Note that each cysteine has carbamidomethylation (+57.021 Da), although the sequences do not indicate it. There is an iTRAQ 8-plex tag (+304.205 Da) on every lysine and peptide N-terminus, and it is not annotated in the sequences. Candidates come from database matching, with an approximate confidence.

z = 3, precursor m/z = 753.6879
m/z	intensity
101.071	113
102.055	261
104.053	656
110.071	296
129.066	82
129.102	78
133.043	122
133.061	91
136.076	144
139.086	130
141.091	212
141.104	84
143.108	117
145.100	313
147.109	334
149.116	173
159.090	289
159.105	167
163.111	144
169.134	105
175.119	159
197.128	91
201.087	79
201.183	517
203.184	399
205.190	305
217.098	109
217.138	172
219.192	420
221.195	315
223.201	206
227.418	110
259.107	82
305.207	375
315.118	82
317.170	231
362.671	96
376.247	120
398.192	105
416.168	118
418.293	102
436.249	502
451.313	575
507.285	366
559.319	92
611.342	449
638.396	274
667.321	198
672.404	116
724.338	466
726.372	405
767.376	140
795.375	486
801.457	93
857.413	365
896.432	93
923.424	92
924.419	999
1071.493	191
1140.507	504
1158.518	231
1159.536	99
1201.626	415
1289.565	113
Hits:
1. MACGAEFSMIMDCK | 99%
Elemental formula: C80[13C]14H155N23[15N]2O28S5 | Monoisotopic mass: 2258.0487 Da | Error: -3.0 ppm | Matched intensity: 48% | Cleavages seen: 13 of 13 | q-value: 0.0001 | Observed mass: 2258.042 Da
Fragment matches: internal GA-CO (101.071); imm(E) (102.055); imm(M) (104.053); internal GA (129.066); imm(C(cam)) (133.043); internal AE (201.087); b1 (436.249); y1 (451.313); b2 (507.285); y2 (611.342); b3 (667.321); b4 (724.338); y3 (726.372); a5 (767.376); b5 (795.375); y4 (857.413); b6 (924.419); b7 (1071.493); b8-H2O (1140.507); b8 (1158.518); b9 (1289.565)

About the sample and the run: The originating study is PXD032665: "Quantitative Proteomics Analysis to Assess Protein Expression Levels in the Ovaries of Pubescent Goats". Source organism: Capra hircus. Recorded for this sample: strain: Anhui white goat; material: ovary; itraq mix: prepubertal and pubertal ovaries. Digestion protease: trypsin. Acquired on Q Exactive HF.